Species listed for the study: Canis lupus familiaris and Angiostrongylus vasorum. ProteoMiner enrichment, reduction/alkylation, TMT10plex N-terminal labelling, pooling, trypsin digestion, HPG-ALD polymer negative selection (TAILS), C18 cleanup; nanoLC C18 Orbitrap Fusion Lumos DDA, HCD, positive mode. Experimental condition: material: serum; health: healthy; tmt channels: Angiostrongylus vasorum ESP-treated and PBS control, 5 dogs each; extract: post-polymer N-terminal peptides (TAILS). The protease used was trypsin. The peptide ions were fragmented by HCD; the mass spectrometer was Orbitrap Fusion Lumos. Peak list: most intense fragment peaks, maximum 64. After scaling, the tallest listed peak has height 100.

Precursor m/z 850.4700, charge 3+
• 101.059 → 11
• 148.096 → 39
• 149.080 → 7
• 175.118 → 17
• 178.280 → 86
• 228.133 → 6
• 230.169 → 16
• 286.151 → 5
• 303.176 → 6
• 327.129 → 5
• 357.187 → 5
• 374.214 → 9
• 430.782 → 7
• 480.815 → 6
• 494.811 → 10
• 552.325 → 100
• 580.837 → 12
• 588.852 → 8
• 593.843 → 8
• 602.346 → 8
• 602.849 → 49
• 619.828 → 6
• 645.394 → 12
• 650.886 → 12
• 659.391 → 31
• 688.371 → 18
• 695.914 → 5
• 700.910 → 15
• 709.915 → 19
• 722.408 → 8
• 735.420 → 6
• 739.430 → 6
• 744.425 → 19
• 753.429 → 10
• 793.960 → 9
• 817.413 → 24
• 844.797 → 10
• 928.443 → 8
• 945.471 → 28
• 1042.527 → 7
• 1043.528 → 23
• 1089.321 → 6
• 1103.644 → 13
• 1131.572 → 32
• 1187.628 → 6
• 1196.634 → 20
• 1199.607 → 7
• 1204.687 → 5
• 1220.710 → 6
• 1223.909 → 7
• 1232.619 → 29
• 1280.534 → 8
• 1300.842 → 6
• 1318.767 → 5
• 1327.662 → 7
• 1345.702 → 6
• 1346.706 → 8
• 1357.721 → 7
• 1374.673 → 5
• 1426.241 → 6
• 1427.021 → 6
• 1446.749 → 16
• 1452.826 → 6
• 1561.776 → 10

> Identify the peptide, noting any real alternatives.
[+229.1629]-TK[+229.1629]TAQDTLTSVQESQVAQR
Confidence: confident
Other contenders: none found

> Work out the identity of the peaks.
b6++ 552.33, b7++ 602.85, y10+ 1131.57, b8++ 659.39, y11+ 1232.62, y8+ 945.47, y7+ 817.41, b9++ 709.92, b10-H2O++ 744.43, y6+ 688.37, y1+ 175.12, y13+ 1446.75, whole tag 230.17, b9-H2O++ 700.91, b6+ 1103.64, b10++ 753.43, precursor-NH3+++ 844.80, b5++ 494.81, y14+ 1561.78, y3+ 374.21, b11-H2O++ 793.96, b7-H2O++ 593.84, y12+ isotope 1346.71, y8-NH3+ 928.44, b4++ 430.78, y12+ 1345.70, int VQ 228.13, y2+ 303.18, y3-NH3+ 357.19, b7+ 1204.69, y2-NH3+ 286.15

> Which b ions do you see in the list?
b4, b5, b6, b7, b8, b9 and b10.

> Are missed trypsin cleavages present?
1, namely after K2.